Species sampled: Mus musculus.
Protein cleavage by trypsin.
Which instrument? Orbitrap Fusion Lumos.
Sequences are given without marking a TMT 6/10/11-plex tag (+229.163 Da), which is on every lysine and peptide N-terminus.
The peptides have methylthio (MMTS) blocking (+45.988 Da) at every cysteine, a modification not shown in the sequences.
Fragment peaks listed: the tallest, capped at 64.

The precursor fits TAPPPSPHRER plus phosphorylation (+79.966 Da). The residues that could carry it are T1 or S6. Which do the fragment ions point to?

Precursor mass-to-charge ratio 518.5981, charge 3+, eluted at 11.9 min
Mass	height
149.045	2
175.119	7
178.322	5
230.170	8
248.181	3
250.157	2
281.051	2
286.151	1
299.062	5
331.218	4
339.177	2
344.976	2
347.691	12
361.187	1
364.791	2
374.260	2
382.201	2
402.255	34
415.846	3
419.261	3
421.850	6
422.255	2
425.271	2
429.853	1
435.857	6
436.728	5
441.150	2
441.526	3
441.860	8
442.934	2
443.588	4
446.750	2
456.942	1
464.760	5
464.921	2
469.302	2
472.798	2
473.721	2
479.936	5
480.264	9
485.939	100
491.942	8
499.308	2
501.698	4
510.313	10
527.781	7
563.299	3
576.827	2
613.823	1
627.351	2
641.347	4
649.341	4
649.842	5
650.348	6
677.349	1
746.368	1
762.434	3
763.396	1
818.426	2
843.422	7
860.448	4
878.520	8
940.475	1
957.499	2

Supporting ion data: b_1 at 331.218, b_2 at 402.255 and b_3 at 499.308. Fit: S6, not T1. Modification site S6, peptide TAPPPS(ph)PHRER.

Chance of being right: 99%
Ion assignments: y_1 at 175.119; tag ion at 230.170; y_2-H2O at 286.151; b_1 at 331.218; y_5-NH3++ at 339.177; y_5++ at 347.691; a_2 at 374.260; y_6-H3PO4++ at 382.201; b_2 at 402.255; parent-H3PO4+++ at 485.939; b_3 at 499.308; y_9-H3PO4++ at 527.781; y_10-H3PO4++ at 563.299; b_9-H3PO4++ at 576.827; b_10-H3PO4++ at 641.347; y_5-NH3 at 677.349; b_6-H3PO4 at 762.434; y_6-H3PO4 at 763.396; y_7-H3PO4 at 860.448; y_8-H3PO4 at 957.499